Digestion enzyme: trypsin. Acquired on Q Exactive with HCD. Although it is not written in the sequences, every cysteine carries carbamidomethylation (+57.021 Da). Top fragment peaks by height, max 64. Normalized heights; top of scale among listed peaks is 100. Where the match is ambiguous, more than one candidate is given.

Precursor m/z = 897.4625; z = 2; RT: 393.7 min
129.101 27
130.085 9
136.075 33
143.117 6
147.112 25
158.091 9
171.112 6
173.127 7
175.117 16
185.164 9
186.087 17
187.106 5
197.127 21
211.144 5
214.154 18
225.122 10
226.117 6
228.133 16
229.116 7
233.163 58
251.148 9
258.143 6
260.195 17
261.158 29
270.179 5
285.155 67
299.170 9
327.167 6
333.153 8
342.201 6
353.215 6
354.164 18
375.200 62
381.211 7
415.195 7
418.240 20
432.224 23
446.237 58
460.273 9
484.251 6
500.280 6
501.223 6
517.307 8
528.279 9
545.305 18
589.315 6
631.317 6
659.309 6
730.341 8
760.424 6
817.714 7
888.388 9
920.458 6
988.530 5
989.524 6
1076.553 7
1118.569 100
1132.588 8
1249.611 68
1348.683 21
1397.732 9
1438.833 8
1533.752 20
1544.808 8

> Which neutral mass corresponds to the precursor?
The m/z less the proton mass (1.00728), all multiplied by 2, is 1792.910 Da.

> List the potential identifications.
{"FINAVMPTSMLEAELK": "firm, 99%"}

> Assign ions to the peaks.
1118.569 [y10], 1249.611 [y11], 285.155 [internal-NAV], 375.200 [b3], 233.163 [a2], 446.237 [b4], 261.158 [b2], 129.101 [y1-H2O], 147.112 [y1], 1348.683 [y12], 418.240 [a4], 1533.752 [y14], 545.305 [b5], 186.087 [internal-NA], 260.195 [y2], 228.133 [internal-IN], 460.273 [y4], 528.279 [b5-NH3], 158.091 [internal-NA-CO], 299.170 [internal-INA], 130.085 [y1-NH3], 517.307 [a5], 143.117 [internal-AV-CO], 171.112 [internal-AV], 589.315 [y5]

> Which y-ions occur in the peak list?
y1, y2, y4, y5, y10, y11, y12 and y14.

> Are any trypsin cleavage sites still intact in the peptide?
No missed sites.

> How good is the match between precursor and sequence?
Theory gives m/z 897.4624; the error is then +0.1 ppm.

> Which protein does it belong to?
Flavin-containing monooxygenase (TRIADDRAFT_29160, B3S5B6, Trichoplax adhaerens), residues 236 to 251.